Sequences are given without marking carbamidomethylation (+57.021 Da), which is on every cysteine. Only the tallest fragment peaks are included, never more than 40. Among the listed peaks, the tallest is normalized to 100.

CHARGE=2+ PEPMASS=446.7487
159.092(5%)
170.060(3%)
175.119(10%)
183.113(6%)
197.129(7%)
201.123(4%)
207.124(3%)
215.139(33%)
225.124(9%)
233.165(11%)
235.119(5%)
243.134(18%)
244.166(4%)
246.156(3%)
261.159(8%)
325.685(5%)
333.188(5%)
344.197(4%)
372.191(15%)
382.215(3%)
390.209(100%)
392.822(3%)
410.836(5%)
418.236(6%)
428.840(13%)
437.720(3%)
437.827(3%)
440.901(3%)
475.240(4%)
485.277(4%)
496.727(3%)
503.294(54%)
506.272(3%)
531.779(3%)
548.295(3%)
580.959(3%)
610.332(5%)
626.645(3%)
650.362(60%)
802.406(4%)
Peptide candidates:
#1 ELFLGSAR (very strong)
Mods: none
Calculated mass: 891.4814 Da
Precursor error: +1.6 ppm
Explained intensity: 40%
Backbone bonds with an ion: 4 of 7
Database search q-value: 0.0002
Protein match: Immune mapped protein 2 N-terminal domain-containing protein (TGME49_276930, A0A125YPT5)
Location: 181-188
Organism: Toxoplasma gondii
Assignments: y1 = 175.12 | a2 = 215.14 | b2-H2O = 225.12 | internal LF-CO = 233.17 | b2 = 243.13 | y2 = 246.16 | internal LF = 261.16 | y6++ = 325.69 | y3 = 333.19 | b3-H2O = 372.19 | b4-H2O = 485.28 | y6 = 650.36

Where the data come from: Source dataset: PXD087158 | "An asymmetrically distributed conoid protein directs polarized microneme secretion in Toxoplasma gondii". This sample is of Toxoplasma gondii ME49 origin. The proteins had been digested by trypsin.